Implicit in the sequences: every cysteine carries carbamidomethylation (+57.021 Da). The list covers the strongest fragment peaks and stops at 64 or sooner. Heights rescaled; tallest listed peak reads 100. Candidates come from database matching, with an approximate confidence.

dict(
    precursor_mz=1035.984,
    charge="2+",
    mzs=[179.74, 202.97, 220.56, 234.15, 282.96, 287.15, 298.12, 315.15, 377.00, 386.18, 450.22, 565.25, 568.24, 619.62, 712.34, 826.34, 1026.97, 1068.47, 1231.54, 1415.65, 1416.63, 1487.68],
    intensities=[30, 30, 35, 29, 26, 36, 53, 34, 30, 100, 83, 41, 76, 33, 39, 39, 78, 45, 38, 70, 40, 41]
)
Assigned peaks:
- y2, 234.15
- a2, 287.15
- b2-17, 298.12
- b2, 315.15
- b3, 386.18
- y4, 450.22
- y5, 565.25
- y8, 826.34
- y10, 1068.47
- y11, 1231.54
- y13, 1415.65
First choice: QWAQAAAIYELSSSN[+0.9840]SESK [0.98]
Theoretical neutral mass: 2069.9542 Da; Intensity explained: 55%; Backbone bonds with an ion: 9 of 18; Protein: Tetratricopeptide repeat-containing protein (SAMN05444388_1117, A0A1M5T6F1); Residues: 398-416; Organism: Flavobacterium johnsoniae; Observed mass: 2069.953 Da; Residues whose order the peaks leave open: Q1-W2, Q4-A6, A7-I8, E10-L11, S16-E17, S18-K19

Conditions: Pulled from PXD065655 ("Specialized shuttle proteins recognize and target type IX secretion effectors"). The material is from Flavobacterium johnsoniae. Sample details: strain: CJ1827 (streptomycin-resistant derivative of ATCC 17061); material: cell lysate; medium: Casitone Yeast Extract (CYE); extract: anti-GFP co-immunoprecipitation after DSSO cross-linking. Digestion protease: trypsin. For these measurements the instrument was Q Exactive Plus. Note that fragments of known charge are reported as if singly charged.